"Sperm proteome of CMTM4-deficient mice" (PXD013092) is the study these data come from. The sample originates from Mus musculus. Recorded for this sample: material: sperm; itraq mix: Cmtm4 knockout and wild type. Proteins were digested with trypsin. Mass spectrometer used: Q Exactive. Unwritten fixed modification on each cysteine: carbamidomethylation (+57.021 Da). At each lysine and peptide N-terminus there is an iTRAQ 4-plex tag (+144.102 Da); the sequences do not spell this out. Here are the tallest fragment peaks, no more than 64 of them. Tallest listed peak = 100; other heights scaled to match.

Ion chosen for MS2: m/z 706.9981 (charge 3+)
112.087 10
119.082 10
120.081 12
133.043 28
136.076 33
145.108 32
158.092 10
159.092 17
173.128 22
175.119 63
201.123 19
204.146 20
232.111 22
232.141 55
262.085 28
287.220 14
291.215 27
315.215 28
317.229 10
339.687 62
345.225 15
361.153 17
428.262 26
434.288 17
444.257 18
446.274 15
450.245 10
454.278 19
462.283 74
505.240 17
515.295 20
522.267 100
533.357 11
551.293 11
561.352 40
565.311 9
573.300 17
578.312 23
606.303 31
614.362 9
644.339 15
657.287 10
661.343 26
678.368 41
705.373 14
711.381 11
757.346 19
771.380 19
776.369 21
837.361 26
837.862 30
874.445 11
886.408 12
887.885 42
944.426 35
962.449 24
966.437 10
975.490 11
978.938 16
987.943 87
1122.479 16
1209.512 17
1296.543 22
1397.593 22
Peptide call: SLTCVTSSCWDRPYSR [secure]
PTMs: only the fixed ones
Molecular formula: C86[13C]3H139N26[15N]O29S2
Mass error: -0.9 ppm
Matched intensity: 65%
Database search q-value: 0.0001
Taxon: Mus musculus
Measured neutral mass: 2117.972 Da
Peptide ends: one end was not made by the enzyme
Order not shown by the fragments: S7-D11, P13-S15
Explained peaks: y4+ = 522.267; y1+ = 175.119; y5++ = 339.687; b1+ = 232.141; y14++ = 887.885; y5+ = 678.368; y15++ = 944.426; imm Y = 136.076; intact tag = 145.108; b4+ = 606.303; y13++ M+1 = 837.862; internal-TC = 262.085; imm C(cam) = 133.043; b3-H2O+ = 428.262; y5-NH3+ = 661.343; y13++ = 837.361; y7-NH3+ = 962.449; a4+ = 578.312; internal-VT-CO = 173.128; y10-NH3+ = 1296.543; y11-NH3+ = 1397.593; y6-NH3+ = 776.369; a1+ = 204.146; internal-VT = 201.123; y12++ = 757.346; imm W = 159.092; y9-NH3+ = 1209.512; internal-TCV = 361.153; y4-NH3+ = 505.240; y8-NH3+ = 1122.479; b2+ = 345.225; b3+ = 446.274; b5+ = 705.373; a2+ = 317.229; imm R-NH3 = 112.087; y1-NH3+ = 158.092; y10++ = 657.287